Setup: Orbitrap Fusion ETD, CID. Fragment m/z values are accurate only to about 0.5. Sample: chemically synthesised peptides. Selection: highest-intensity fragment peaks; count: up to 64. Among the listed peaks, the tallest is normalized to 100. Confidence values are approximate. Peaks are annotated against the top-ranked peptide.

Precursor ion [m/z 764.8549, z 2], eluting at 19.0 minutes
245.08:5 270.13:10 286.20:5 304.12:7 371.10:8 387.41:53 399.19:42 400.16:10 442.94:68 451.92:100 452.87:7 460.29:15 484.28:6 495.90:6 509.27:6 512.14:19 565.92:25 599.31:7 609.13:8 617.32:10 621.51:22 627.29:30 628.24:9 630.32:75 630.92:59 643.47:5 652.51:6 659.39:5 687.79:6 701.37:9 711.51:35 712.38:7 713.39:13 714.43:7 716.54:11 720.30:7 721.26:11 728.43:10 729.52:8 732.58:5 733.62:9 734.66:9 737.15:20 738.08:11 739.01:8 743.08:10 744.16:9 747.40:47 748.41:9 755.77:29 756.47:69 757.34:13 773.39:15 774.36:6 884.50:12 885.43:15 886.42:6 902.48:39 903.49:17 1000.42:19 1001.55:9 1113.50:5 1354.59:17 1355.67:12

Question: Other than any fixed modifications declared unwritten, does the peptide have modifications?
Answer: No, none.

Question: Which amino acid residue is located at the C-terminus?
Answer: R, arginine.

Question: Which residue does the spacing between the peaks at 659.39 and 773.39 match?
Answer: Delta = 114.00; match: asparagine (N) (residue mass 114.04).

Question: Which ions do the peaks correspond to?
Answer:
ion	m/z
y2	304.12
b6^2+ or a3	387.41
b7^2+	451.92
a4	484.28
y7^2+	509.27
b4	512.14
y4	627.29
y4 iso1	628.24
b5	659.39
prec-H2O^2+	755.77
b6	773.39
b6 iso1	774.36
b7-H2O	884.50
b7-NH3	885.43
b7-NH3 iso1	886.42
b7	902.48
b7 iso1	903.49
y7-NH3	1000.42
y7-NH3 iso1	1001.55
b10	1354.59
b10 iso1	1355.67

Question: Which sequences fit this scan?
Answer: REEPFNEHWER
Conf.: very high

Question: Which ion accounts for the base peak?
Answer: The peak at m/z 451.92 is the ion b7^2+, which here means the first 7 residues (REEPFNE), charge 2+.

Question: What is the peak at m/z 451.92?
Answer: That peak, m/z 451.92, is b7^2+: the first 7 residues (REEPFNE), charge 2+.